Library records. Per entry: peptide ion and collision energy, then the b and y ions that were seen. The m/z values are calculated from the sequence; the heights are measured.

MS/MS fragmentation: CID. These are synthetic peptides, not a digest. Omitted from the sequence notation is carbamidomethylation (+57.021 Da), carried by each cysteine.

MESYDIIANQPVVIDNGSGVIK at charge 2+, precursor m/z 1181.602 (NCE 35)
348.1224 8 [b_3] | 359.2653 3 [y_3] | 416.2867 42 [y_4] | 503.3188 38 [y_5] | 511.1857 20 [b_4] | 560.3402 65 [y_6] | 626.2126 66 [b_5] | 663.3748 18 [y_13^2] | 674.3832 164 [y_7] | 720.3963 13 [y_14^2]
739.2967 114 [b_6] | 789.4101 454 [y_8] | 812.4568 19 [y_16^2] | 852.3808 136 [b_7] | 868.9989 23 [y_17^2] | 902.4942 505 [y_9] | 923.4179 104 [b_8] | 926.5124 25 [y_18^2] | 1001.5626 349 [y_10] | 1037.4608 120 [b_9]
1051.5601 60 [y_20^2] | 1100.6310 57 [y_11] | 1116.0813 16 [y_21^2] | 1165.5194 478 [b_10] | 1197.6837 999 [y_12] | 1262.5721 14 [b_11] | 1325.7423 169 [y_13] | 1361.6406 75 [b_12] | 1439.7853 256 [y_14] | 1460.7090 103 [b_13]
1510.8224 519 [y_15] | 1573.7931 74 [b_14] | 1623.9065 108 [y_16] | 1688.8199 23 [b_15] | 1736.9905 24 [y_17] | 1802.8629 11 [b_16] | 1852.0175 6 [y_18] | 1859.8844 5 [b_17] | 1946.9164 1 [b_18]

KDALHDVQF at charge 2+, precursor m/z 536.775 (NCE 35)
166.0863 124 [y_1] | 244.1292 42 [b_2] | 283.1583 1 [b_5^2] | 294.1448 82 [y_2] | 315.1663 7 [b_3] | 323.1532 4 [y_5^2] | 340.6718 20 [b_6^2] | 390.2060 66 [b_7^2] | 393.2133 25 [y_3] | 415.2138 3 [y_7^2]
428.2504 52 [b_4] | 454.2352 999 [b_8^2] | 472.7273 5 [y_8^2] | 508.2402 34 [y_4] | 565.3093 109 [b_5] | 645.2991 89 [y_5] | 680.3362 106 [b_6] | 758.3832 11 [y_6] | 779.4046 242 [b_7] | 829.4203 31 [y_7]
907.4632 140 [b_8] | 944.4472 46 [y_8]

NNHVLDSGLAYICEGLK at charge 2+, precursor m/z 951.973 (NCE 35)
317.2183 46 [y_3] | 366.1520 140 [b_3] | 419.1961 6 [b_8^2] | 446.2609 32 [y_4] | 465.2205 283 [b_4] | 477.2417 7 [y_8^2] | 511.2567 6 [b_10^2] | 562.2944 22 [y_10^2] | 578.3045 163 [b_5] | 606.2916 265 [y_5]
649.3304 15 [b_12^2] | 663.3239 10 [y_12^2] | 693.3315 249 [b_6] | 719.3756 254 [y_6] | 729.3457 11 [b_13^2] | 769.4001 50 [y_14^2] | 780.3635 94 [b_7] | 793.8670 36 [b_14^2] | 837.9296 705 [y_15^2] | 878.9198 54 [b_16^2]
882.4390 383 [y_7] | 894.9511 109 [y_16^2] | 953.4761 23 [y_8] | 1021.5061 212 [b_10] | 1066.5602 116 [y_9] | 1123.5817 276 [y_10] | 1184.5695 186 [b_11] | 1210.6136 622 [y_11] | 1297.6536 218 [b_12] | 1325.6406 551 [y_12]
1438.7246 999 [y_13] | 1457.6842 35 [b_13] | 1537.7931 284 [y_14] | 1586.7268 74 [b_14] | 1643.7483 14 [b_15] | 1674.8519 18 [y_15] | 1756.8323 35 [b_16]

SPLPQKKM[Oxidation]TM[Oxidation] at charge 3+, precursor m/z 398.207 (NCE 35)
166.0532 55 [y_1] | 185.0921 108 [b_2] | 267.1009 19 [y_2] | 298.1761 109 [b_3] | 326.1949 13 [b_6^2] | 335.6667 23 [y_5^2] | 390.2423 37 [b_7^2] | 395.2289 1 [b_4] | 414.1363 16 [y_3] | 448.2224 999 [y_7^2]
504.7645 642 [y_8^2] | 514.2839 200 [b_9^2] | 523.2875 101 [b_5] | 542.2313 19 [y_4] | 553.2908 340 [y_9^2] | 651.3824 4 [b_6] | 670.3262 16 [y_5] | 779.4774 2 [b_7] | 798.3848 2 [y_6] | 895.4376 6 [y_7]

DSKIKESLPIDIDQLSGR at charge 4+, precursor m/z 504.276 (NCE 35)
160.0899 2 [y_3^2] | 166.0842 1 [b_3^2] | 175.1190 26 [y_1] | 191.4516 1 [b_5^3] | 203.0663 5 [b_2] | 216.6319 37 [y_4^2] | 232.1404 101 [y_2] | 234.4658 2 [b_6^3] | 263.4765 14 [b_7^3] | 280.6612 83 [y_5^2]
286.6738 4 [b_5^2] | 301.1712 8 [b_8^3] | 319.1725 817 [y_3] | 331.1612 8 [b_3] | 333.5221 6 [b_9^3] | 338.1747 77 [y_6^2] | 351.1951 7 [b_6^2] | 371.2168 12 [b_10^3] | 394.7111 35 [b_7^2] | 394.7167 35 [y_7^2]
409.5591 31 [b_11^3] | 432.2565 388 [y_4] | 444.2453 13 [b_4] | 447.2538 103 [b_12^3] | 451.2531 97 [b_8^2] | 452.2302 24 [y_8^2] | 485.5961 299 [b_13^3] | 499.7795 1 [b_9^2] | 524.2860 4 [y_14^3] | 528.2823 291 [b_14^3]
556.3215 244 [b_10^2] | 557.2986 90 [y_10^2] | 560.3151 341 [y_5] | 565.9770 194 [b_15^3] | 572.3402 27 [b_5] | 604.6790 25 [y_16^3] | 613.8350 416 [b_11^2] | 613.8406 416 [y_11^2] | 613.9948 416 [b_17^3] | 633.6897 18 [y_17^3]
657.3566 21 [y_12^2] | 670.3770 493 [b_12^2] | 675.3420 64 [y_6] | 701.3828 6 [b_6] | 727.8905 424 [b_13^2] | 785.9254 3 [y_14^2] | 788.4149 6 [b_7] | 788.4261 6 [y_7] | 791.9198 999 [b_14^2] | 842.4674 1 [y_15^2]
848.4618 22 [b_15^2] | 901.4989 12 [b_8] | 903.4531 3 [y_8] | 920.4885 1 [b_17^2] | 998.5517 1 [b_9] | 1016.5371 1 [y_9] | 1111.6357 2 [b_10] | 1113.5898 1 [y_10] | 1226.6627 1 [b_11] | 1226.6740 1 [y_11]
1339.7467 1 [b_12]

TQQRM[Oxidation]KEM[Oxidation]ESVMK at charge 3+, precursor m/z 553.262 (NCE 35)
189.1145 3 [y_3^2] | 230.1135 220 [b_2] | 232.6305 6 [y_4^2] | 278.1533 191 [y_2] | 331.1580 37 [b_5^2] | 358.1721 18 [b_3] | 377.2217 72 [y_3] | 395.2054 165 [b_6^2] | 435.1908 17 [y_7^2] | 459.7267 321 [b_7^2]
464.2537 219 [y_4] | 499.2383 103 [y_8^2] | 514.2732 419 [b_4] | 533.2444 746 [b_8^2] | 593.2963 83 [y_5] | 597.7657 274 [b_9^2] | 650.8065 217 [y_10^2] | 661.3086 134 [b_5] | 690.8159 578 [b_11^2] | 714.8358 999 [y_11^2]
740.3317 183 [y_6] | 756.3362 984 [b_12^2] | 778.8651 113 [y_12^2] | 789.4036 147 [b_6] | 869.3743 153 [y_7] | 918.4462 44 [b_7] | 997.4693 10 [y_8] | 1065.4816 12 [b_8]